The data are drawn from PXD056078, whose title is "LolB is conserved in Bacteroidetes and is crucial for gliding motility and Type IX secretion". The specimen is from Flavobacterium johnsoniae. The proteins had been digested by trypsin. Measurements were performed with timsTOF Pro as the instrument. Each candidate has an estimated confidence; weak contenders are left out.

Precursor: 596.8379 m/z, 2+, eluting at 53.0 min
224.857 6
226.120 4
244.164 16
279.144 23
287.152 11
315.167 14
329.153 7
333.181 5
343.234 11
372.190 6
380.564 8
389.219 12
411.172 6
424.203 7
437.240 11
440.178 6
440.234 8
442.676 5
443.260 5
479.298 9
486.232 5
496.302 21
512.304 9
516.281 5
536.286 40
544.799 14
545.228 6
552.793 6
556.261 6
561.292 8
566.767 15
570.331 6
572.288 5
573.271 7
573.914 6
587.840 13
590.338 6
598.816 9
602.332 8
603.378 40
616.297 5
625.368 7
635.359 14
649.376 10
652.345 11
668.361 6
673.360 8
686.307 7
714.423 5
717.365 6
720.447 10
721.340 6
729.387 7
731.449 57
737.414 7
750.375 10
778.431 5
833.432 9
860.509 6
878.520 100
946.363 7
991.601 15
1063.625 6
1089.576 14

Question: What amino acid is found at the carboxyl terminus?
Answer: It is lysine (K).

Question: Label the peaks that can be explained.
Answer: y2 (244.164), y3 (343.234), y5 (603.378), y6 (731.449), y7 (878.520), y8 (991.601), y8(2+) (496.302), b3 (315.167), y6-NH3 (714.423), b5-H2O (572.288), b5-NH3 (573.271), b7-NH3 (833.432), precursor-H2O(2+) (587.840), internal IFQ (389.219), internal IFQF (536.286)

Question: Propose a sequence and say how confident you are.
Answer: NSIFQFLVPK
Match probability: 99%

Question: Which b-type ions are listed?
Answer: b3.

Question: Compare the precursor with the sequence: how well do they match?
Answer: The error is -3.3 ppm, given a calculated m/z of 596.8399.

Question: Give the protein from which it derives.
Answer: Phosphate transport regulator (SAMN05444388_105325, A0A1M7BC86), residues 4 to 13 (not unique: other genes encoding it, 1).